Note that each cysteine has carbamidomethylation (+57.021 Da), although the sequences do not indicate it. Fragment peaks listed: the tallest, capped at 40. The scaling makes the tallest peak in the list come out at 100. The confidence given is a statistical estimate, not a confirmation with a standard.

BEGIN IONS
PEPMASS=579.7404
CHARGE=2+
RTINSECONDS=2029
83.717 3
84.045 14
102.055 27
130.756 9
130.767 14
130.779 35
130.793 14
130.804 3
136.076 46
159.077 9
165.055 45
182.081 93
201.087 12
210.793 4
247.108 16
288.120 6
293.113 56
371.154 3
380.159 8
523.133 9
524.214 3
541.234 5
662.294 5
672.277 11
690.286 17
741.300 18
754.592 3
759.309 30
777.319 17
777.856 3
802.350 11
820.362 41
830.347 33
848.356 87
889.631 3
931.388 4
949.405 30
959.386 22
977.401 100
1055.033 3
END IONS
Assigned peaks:
182.08 y1 +Y
690.29 b6
777.32 b7 +S
848.36 b8 +A
977.40 b9 +E
293.11 y2-H2O
541.23 b5-H2O
672.28 b6-H2O
759.31 b7-H2O
380.16 b7-H2O^2
830.35 b8-H2O
959.39 b9-H2O
102.06 a1
662.29 a6
820.36 a8
949.41 a9
159.08 SA internal
201.09 AE internal
288.12 SAE internal
84.05 immonium E-H2O
136.08 immonium Y
Potential peptides: {"ETDRGMSAEY": "90%"}
PTMs: none; Chemical formula: C46H71N13O20S; Calculated mass: 1157.4659 Da; Mass error: +0.3 ppm; Backbone bonds with an ion: 4 of 9; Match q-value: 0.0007; Protein: Sorting and assembly machinery component 50 homolog (SAMM50, Q9Y512); Organism: Homo sapiens; Measured neutral mass: 1157.466 Da; Order not shown by the fragments: E1-M6

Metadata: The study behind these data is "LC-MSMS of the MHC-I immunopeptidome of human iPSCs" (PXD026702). Species sampled: Homo sapiens. A protease was not used on the sample before the peptides were measured. Measurements were performed with Q Exactive HF as the instrument.